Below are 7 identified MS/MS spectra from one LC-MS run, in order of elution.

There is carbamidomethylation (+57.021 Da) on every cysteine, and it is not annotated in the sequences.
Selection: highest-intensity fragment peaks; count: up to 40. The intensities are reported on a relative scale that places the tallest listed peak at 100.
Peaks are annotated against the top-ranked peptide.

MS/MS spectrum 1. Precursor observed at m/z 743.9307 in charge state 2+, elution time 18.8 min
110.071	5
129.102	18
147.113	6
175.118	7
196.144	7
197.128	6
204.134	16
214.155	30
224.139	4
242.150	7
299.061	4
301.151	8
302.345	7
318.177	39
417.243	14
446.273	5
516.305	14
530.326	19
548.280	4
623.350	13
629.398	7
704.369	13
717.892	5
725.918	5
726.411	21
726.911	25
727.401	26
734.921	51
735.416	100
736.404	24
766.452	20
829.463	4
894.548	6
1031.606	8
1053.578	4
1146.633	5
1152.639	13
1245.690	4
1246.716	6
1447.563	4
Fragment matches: y1 = 147.11, y2 = 204.13, y3 = 318.18, y4 = 417.24, y5 = 530.33, y6 = 629.40, y7 = 766.45, y8 = 894.55, y9 = 1031.61, y9^2+ = 516.31, y10 = 1146.63, y11 = 1245.69, y11^2+ = 623.35, b2 = 242.15, y1-18 = 129.10, y3-17 = 301.15, b2-18 = 224.14, b6-17 = 704.37, b9-17 = 1053.58, b10-17 = 1152.64, a2 = 214.16, precursor-18^2+ = 734.92, precursor-17^2+ = 735.42, immonium H = 110.07
Putative peptide: QIVDHKHVLVNGK (99%)
Chemical formula: C66H111N21O18 | Neutral mass: 1485.847 Da

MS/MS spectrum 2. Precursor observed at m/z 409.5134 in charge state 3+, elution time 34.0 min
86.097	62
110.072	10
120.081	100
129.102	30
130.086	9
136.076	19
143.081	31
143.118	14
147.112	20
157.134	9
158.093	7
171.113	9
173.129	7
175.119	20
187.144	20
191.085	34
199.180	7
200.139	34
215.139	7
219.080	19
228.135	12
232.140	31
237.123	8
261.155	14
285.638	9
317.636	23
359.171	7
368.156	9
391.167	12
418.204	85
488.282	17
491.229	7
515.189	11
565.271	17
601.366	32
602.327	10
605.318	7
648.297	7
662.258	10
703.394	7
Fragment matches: y1 = 175.12, y2 = 232.14, y4 = 418.20, y5 = 565.27, b3 = 368.16, b4 = 515.19, b5 = 662.26, y1-17 = 158.09, immonium H = 110.07, immonium F = 120.08
Putative peptide: TEHM[Oxidation]FFGEGR (99%)
Chemical formula: C53H75N15O17S | Neutral mass: 1225.518 Da

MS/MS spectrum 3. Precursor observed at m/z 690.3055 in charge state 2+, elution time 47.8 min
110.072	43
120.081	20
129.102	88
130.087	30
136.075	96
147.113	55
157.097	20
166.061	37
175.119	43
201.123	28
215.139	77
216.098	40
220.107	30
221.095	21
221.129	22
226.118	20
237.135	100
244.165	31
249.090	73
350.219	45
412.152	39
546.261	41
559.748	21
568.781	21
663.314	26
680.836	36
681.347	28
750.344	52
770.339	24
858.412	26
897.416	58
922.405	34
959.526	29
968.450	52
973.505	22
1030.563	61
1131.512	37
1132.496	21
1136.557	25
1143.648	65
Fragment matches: y1 = 147.11, y2 = 244.17, y6 = 663.31, y7 = 750.34, y8 = 897.42, y9 = 968.45, y10 = 1131.51, b2 = 249.09, b3 = 412.15, y1-18 = 129.10, y1-17 = 130.09, a2 = 221.10, immonium F = 120.08, immonium Y = 136.08
Putative peptide: M[Oxidation]TYAFSSATCPK (99%)
Chemical formula: C59H90N14O20S2 | Neutral mass: 1378.596 Da

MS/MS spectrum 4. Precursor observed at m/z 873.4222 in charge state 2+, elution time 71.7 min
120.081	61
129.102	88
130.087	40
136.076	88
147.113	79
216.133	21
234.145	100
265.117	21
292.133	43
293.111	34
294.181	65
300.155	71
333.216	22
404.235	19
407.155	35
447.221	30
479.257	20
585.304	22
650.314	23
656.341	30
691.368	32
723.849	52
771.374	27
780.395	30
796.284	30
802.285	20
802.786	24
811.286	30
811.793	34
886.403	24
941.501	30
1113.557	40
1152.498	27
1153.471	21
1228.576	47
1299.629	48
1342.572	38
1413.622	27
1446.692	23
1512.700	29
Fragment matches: y1 = 147.11, y2 = 234.15, y3 = 333.22, y7 = 691.37, y9 = 941.50, y11 = 1113.56, y12 = 1228.58, y13 = 1299.63, y13^2+ = 650.31, y14 = 1446.69, y14^2+ = 723.85, y15^2+ = 780.40, b3 = 300.16, b4 = 447.22, b13 = 1342.57, b14 = 1413.62, b15 = 1512.70, y1-18 = 129.10, y1-17 = 130.09, y2-18 = 216.13, y15-18^2+ = 771.37, b11-18 = 1152.50, immonium F = 120.08
Putative peptide: ADIFADGDHIDATAVSK (99%)
Chemical formula: C75H116N20O28 | Neutral mass: 1744.830 Da

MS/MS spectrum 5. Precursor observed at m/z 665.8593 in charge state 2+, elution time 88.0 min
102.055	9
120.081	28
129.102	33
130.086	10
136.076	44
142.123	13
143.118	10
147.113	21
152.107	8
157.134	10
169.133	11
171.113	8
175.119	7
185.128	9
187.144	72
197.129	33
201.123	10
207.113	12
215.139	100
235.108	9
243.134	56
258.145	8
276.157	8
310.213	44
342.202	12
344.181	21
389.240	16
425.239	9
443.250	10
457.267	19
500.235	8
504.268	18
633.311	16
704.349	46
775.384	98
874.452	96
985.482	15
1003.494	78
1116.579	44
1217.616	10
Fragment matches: y1 = 147.11, y2 = 276.16, y3 = 389.24, y4 = 504.27, y5 = 633.31, y6 = 704.35, y7 = 775.38, y8 = 874.45, y9 = 1003.49, y10 = 1116.58, y11 = 1217.62, b2 = 215.14, b4 = 457.27, y1-18 = 129.10, y1-17 = 130.09, y2-18 = 258.15, y9-18 = 985.48, b2-18 = 197.13, b3-18 = 310.21, a2 = 187.14, VA-28 internal = 143.12, VA internal = 171.11, IE internal = 243.13, IEV internal = 342.20, TIE internal = 344.18, TIEV internal = 443.25, immonium E = 102.06
Putative peptide: LTIEVAAEDLEK (99%)
Chemical formula: C58H99N13O22 | Neutral mass: 1329.704 Da

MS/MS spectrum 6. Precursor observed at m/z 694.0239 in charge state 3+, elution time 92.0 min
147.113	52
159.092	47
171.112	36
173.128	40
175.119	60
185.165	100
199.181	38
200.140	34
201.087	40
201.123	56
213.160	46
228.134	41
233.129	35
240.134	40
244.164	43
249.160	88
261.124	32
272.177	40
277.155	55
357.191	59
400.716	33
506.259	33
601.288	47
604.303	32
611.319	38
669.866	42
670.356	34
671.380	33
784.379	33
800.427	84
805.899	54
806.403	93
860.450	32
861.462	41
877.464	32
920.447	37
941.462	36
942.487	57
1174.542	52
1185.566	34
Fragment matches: y1 = 147.11, y4 = 506.26, y10 = 1185.57, y14^2+ = 805.90, b3 = 357.19, a2 = 272.18, immonium W = 159.09, y14^2+ iso1 = 806.40
Putative peptide: LWGLPTQVNSQVNHPFDK (90%)
Chemical formula: C95H142N26O27 | Neutral mass: 2079.050 Da

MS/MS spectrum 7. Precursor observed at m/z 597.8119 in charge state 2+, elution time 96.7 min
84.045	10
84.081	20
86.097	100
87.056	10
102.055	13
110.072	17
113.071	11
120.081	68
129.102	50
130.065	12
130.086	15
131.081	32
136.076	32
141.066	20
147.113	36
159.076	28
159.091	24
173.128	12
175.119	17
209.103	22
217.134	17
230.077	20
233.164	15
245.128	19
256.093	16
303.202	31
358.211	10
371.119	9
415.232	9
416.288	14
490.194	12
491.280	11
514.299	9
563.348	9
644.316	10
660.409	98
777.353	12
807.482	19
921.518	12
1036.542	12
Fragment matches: y1 = 147.11, y3 = 303.20, y4 = 416.29, y5 = 563.35, y6 = 660.41, y7 = 807.48, y8 = 921.52, y9 = 1036.54, b2 = 159.08, y1-18 = 129.10, y1-17 = 130.09, b2-18 = 141.07, b3-18 = 256.09, b4-17 = 371.12, a2 = 131.08, FP-28 internal = 217.13, DN internal = 230.08, FP internal = 245.13, PFL internal = 358.21, PFLG internal = 415.23, PFLGV internal = 514.30, immonium K-17 = 84.08, immonium L/I = 86.10, immonium N = 87.06, immonium F = 120.08
Putative peptide: GTDNFPFLGVK (99%)
Chemical formula: C56H83N13O16 | Neutral mass: 1193.609 Da

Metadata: Digestion enzyme: trypsin.